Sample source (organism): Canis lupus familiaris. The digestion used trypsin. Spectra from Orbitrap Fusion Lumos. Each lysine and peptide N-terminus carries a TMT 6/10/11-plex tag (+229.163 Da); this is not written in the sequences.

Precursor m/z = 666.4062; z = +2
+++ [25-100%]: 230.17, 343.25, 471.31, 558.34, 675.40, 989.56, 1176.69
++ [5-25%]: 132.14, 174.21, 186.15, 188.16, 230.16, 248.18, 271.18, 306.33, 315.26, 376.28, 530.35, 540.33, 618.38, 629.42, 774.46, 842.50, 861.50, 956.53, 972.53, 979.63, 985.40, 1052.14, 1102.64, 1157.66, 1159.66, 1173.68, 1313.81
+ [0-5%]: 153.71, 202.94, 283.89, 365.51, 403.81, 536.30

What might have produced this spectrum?
IQSVGQNK
Estimated confidence: 99%
Not ruled out: none found

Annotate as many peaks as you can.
[(376.28, "y1"), (618.38, "y3"), (675.40, "y4"), (774.46, "y5"), (861.50, "y6"), (989.56, "y7"), (343.25, "b1"), (471.31, "b2"), (558.34, "b3"), (842.50, "b6"), (956.53, "b7"), (972.53, "y7-NH3"), (540.33, "b3-H2O"), (315.26, "a1"), (530.35, "a3"), (230.17, "intact tag")]

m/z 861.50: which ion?
The peak at m/z 861.50 is the ion y6, which here means the last 6 residues (SVGQNK), charge 1+.